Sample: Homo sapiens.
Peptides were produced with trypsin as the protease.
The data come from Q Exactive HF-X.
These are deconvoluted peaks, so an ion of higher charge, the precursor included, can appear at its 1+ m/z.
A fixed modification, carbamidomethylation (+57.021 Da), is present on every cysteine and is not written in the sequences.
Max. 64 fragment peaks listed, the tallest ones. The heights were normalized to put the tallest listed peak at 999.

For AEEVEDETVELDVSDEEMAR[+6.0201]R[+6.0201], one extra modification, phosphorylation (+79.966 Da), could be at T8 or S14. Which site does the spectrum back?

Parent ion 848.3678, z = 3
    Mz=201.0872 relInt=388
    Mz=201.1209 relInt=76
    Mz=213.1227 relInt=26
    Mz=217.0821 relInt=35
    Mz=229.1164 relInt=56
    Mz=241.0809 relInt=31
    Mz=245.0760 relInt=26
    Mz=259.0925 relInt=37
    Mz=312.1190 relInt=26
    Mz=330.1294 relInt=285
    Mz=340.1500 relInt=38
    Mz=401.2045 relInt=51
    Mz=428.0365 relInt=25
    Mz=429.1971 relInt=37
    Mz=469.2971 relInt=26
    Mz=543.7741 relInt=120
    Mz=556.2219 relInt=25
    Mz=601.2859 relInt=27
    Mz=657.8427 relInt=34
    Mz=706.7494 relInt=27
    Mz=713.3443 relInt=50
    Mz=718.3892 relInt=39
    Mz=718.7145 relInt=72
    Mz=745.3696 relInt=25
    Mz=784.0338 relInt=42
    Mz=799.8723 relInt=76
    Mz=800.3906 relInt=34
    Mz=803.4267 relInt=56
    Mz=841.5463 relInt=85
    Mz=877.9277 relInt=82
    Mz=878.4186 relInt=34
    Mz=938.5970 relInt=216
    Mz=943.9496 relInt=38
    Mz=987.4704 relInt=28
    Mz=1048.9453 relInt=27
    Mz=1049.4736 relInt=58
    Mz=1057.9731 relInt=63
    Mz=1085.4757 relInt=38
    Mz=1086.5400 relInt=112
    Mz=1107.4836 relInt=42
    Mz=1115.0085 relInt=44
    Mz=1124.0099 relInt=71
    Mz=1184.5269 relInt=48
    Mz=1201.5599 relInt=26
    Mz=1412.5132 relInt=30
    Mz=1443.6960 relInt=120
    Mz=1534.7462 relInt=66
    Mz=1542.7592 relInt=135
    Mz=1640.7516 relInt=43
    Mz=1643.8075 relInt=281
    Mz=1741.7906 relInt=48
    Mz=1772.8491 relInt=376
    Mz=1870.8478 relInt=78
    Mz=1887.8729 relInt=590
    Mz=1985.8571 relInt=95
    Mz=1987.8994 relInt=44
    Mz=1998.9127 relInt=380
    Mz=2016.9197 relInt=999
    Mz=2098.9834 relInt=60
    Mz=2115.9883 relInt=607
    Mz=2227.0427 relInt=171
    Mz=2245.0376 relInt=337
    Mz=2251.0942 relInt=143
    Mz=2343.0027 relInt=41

The site is S14, and the peptide is written AEEVEDETVELDVS[+79.9663]DEEMAR[+6.0201]R[+6.0201]. The evidence from y9 at 1184.5269 and y13 at 1640.7516 fits S14 and not T8.

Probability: 99%
Assignments: 2016.9197 = y17-H3PO4, 2115.9883 = y18-H3PO4, 1887.8729 = y16-H3PO4, 201.0872 = b2, 1772.8491 = y15-H3PO4, 2245.0376 = y19-H3PO4, 330.1294 = b3, 1643.8075 = y14-H3PO4, 1542.7592 = y13-H3PO4, 543.7741 = y9-H3PO4++, 1443.6960 = y12-H3PO4, 1086.5400 = y9-H3PO4, 1985.8571 = y16, 1870.8478 = y15, 1057.9731 = y17++, 803.4267 = y6, 229.1164 = int(EV), 401.2045 = a4, 1741.7906 = y14, 1184.5269 = y9, 1640.7516 = y13, 1107.4836 = y18++, 2343.0027 = y19, 429.1971 = b4, 259.0925 = int(EE), 217.0821 = int(ED-CO), 241.0809 = int(EE-H2O), 987.4704 = y8-H3PO4, 1048.9453 = y17-H2O++, 601.2859 = y10-H3PO4++, 245.0760 = int(ED), 312.1190 = b3-H2O, 1201.5599 = y10-H3PO4